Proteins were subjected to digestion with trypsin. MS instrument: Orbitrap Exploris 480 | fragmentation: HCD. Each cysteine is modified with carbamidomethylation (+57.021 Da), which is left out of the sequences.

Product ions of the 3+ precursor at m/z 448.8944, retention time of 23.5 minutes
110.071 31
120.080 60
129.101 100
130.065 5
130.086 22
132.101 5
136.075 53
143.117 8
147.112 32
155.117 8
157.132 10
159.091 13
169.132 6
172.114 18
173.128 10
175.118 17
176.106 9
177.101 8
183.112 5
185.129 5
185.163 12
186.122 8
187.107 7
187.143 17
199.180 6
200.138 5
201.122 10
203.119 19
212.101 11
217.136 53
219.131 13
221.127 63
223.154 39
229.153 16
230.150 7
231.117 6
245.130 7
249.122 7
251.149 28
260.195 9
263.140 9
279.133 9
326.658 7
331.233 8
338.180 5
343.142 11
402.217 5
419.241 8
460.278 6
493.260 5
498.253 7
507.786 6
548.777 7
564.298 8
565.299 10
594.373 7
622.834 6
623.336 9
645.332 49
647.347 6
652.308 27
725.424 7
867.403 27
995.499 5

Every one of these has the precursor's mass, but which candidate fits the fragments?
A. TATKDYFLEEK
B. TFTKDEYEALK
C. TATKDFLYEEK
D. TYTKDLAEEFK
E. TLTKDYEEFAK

Choice B, TFTKDEYEALK. Matching b and y ions: 1 for A, 10 for B, 1 for C, 1 for D and 2 for E.

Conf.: secure, 99%
Labelled peaks: imm(F) at 120.08 | y1-H2O+ at 129.10 | y1-NH3+ at 130.09 | imm(Y) at 136.08 | y1+ at 147.11 | a2+ at 221.13 | b2+ at 249.12 | y2+ at 260.20 | y3+ at 331.23 | y4+ at 460.28 | y8++ at 498.25 | y9++ at 548.78 | y5+ at 623.34 | y7+ at 867.40 | y8+ at 995.50